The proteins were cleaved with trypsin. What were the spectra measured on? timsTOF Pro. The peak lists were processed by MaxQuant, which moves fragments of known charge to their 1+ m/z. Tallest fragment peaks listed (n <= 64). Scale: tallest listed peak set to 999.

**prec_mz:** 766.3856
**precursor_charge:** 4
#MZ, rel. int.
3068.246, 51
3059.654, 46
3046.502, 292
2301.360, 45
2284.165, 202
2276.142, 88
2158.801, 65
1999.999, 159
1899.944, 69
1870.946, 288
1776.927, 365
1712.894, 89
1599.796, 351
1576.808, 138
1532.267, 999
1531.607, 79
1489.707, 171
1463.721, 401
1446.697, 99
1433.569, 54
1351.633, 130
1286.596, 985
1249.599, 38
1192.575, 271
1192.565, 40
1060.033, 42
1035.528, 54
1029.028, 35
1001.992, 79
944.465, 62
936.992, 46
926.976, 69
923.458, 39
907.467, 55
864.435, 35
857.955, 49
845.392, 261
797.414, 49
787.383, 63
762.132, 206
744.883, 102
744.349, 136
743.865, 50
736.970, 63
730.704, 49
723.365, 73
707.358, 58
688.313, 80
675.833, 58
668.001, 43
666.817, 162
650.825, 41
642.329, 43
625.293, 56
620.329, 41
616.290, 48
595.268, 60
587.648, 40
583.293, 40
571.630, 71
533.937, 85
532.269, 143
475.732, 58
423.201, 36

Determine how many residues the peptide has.
27 residues.

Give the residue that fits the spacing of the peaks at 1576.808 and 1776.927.
Delta = 200.119; match: lysine (K) with lactylation (residue mass 200.116).

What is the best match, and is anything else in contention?
ALNDHHVYLEGTLLK[+72.0211]PNMVTAGHAC[+57.0215]TK
Confidence in the match: 0.90

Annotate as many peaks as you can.
* 1286.596 = y12
* 1463.721 = b13
* 1776.927 = b15
* 1599.796 = y14
* 1870.946 = y17
* 1192.575 = b10
* 845.392 = y8
* 762.132 = p-NH3^4
* 666.817 = b12-H2O^2
* 1999.999 = y18
* 532.269 = b9^2
* 1576.808 = b14
* 744.349 = y7
* 1446.697 = b13-NH3
* 1712.894 = y15
* 2276.142 = y20
* 533.937 = y14^3
* 688.313 = b6
* 723.365 = b13-H2O^2
* 571.630 = y15^3
* 926.976 = y17-H2O^2
* 787.383 = b7
* 944.465 = y9
* 595.268 = y11^2
* 475.732 = b8^2
* 675.833 = b12^2
* 625.293 = b11^2
* 907.467 = y16^2
* 743.865 = y13^2
* 797.414 = b21^3
* 616.290 = y5
* 1060.033 = b18^2
* 1249.599 = b11
* 423.201 = y8^2

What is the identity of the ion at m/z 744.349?
At m/z 744.349: y7, corresponding to the last 7 residues (AGHACTK), charge 1+.

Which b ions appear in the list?
b6, b7, b8, b9, b10, b11, b12, b13, b14, b15, b18 and b21.

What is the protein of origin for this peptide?
Fructose-bisphosphate aldolase B (Aldob, Q91Y97), residues 216 to 242.